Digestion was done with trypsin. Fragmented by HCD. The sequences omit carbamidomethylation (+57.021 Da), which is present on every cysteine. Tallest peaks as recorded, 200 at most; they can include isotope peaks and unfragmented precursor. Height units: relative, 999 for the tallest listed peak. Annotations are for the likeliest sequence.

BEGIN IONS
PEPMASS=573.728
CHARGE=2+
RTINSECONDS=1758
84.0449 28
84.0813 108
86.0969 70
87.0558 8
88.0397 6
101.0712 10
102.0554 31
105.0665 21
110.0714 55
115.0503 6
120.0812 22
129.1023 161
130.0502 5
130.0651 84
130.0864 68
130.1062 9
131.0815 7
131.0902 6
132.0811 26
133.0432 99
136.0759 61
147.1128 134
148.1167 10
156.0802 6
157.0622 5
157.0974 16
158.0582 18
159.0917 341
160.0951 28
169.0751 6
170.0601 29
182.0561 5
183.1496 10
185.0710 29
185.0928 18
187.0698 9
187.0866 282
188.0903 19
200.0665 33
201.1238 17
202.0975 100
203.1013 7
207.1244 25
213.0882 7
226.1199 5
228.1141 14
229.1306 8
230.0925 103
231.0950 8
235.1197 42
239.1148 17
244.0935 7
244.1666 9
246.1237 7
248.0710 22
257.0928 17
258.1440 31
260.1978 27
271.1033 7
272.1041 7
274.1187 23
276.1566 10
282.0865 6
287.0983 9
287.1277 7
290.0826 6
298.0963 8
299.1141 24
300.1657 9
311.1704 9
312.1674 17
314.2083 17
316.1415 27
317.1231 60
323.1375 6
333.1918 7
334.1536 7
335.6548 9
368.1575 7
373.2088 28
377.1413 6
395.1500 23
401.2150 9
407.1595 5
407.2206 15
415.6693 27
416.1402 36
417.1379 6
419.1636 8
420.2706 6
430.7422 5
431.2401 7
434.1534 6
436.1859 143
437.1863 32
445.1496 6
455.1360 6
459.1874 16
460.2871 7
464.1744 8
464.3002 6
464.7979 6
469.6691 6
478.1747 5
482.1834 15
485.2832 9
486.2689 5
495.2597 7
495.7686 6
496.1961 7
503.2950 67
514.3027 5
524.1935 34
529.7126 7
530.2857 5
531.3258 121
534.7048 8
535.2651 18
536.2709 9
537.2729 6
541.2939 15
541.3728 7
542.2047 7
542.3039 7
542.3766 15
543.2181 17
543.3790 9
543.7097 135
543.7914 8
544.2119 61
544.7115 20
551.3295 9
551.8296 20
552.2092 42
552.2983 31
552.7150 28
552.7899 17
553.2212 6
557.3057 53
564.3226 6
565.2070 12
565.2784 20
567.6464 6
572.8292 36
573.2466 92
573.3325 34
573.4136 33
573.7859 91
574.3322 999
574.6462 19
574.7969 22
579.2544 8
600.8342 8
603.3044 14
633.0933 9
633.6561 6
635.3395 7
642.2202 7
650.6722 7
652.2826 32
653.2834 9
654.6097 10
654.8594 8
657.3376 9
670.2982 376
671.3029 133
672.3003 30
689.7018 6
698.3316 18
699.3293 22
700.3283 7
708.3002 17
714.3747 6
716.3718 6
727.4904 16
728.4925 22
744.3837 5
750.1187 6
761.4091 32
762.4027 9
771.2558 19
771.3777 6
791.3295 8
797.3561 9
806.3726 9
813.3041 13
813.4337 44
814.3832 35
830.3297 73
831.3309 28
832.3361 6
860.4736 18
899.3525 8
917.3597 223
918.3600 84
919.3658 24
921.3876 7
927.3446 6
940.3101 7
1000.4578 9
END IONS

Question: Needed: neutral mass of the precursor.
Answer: (m/z − 1.00728) × 2 = 1145.441 Da.

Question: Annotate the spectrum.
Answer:
- 147.1128: y1 +K
- 276.1566: y2 +E
- 436.1859: y3 +C
- 287.1277: y4++ +H
- 670.2982: y5 +P
- 335.6548: y5++
- 830.3297: y6 +C
- 415.6693: y6++
- 917.3597: y7 +S
- 459.1874: y7++
- 230.0925: b1 +(+43.01)-W
- 317.1231: b2 +S
- 129.1023: y1-H2O
- 130.0864: y1-NH3
- 258.1440: y2-H2O
- 419.1636: y3-NH3
- 652.2826: y5-H2O
- 813.3041: y6-NH3
- 407.1595: y6-NH3++
- 899.3525: y7-H2O
- 299.1141: b2-H2O
- 202.0975: a1
- 565.2070: parent-NH3++
- 207.1244: PH-CO internal
- 235.1197: PH internal
- 248.0710: SC internal
- 290.0826: CE internal
- 298.0963: HC internal
- 395.1500: CPH internal
- 482.1834: SCPH internal
- 524.1935: PHCE internal
- 84.0449: imm. E-H2O
- 84.0813: imm. K-NH3
- 102.0554: imm. E
- 110.0714: imm. H
- 133.0432: imm. C(cam)
- 159.0917: imm. W
- 131.0902: y1-NH3 iso1
- 148.1167: y1 iso1
- 160.0951: imm. W iso1
- 203.1013: a1 iso1
- 231.0950: b1 iso1
- 437.1863: y3 iso1
- 653.2834: y5-H2O iso1
- 671.3029: y5 iso1
- 672.3003: y5 iso2
- 831.3309: y6 iso1
- 832.3361: y6 iso2
- 918.3600: y7 iso1
- 919.3658: y7 iso2

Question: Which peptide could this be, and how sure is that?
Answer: (+43.01)-WSCPHCEK 99%

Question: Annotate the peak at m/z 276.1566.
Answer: m/z 276.1566 represents y2, namely the last 2 residues (EK), charge 1+.

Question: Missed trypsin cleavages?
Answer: None present.